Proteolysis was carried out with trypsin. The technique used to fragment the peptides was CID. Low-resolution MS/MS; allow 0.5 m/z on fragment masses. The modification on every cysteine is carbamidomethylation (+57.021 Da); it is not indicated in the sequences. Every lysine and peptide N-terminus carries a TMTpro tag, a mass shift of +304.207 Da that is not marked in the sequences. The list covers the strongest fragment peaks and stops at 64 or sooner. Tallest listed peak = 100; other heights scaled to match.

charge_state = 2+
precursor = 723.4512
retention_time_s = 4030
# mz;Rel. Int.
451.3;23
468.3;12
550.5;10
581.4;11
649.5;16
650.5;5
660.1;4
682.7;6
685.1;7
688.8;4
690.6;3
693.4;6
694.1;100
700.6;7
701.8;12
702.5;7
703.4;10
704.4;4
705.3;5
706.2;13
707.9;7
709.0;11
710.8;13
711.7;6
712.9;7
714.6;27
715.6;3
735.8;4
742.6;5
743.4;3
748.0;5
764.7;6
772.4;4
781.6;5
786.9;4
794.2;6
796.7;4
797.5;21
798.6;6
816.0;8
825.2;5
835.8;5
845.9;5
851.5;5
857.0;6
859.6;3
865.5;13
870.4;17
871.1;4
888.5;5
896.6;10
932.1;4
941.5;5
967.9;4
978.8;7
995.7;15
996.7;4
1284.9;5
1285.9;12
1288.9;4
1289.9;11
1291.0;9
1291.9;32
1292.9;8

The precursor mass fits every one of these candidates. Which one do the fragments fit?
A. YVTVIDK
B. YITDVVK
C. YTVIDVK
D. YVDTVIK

The answer is B, YITDVVK.

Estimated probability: 99%
Peak assignments:
451.3 y1
468.3 b1
550.5 y2
581.4 b2
649.5 y3
650.5 y3 13C
714.6 precursor-H2O²⁺
764.7 y4
797.5 b4
798.6 b4 13C
865.5 y5
896.6 b5
978.8 y6
995.7 b6
996.7 b6 13C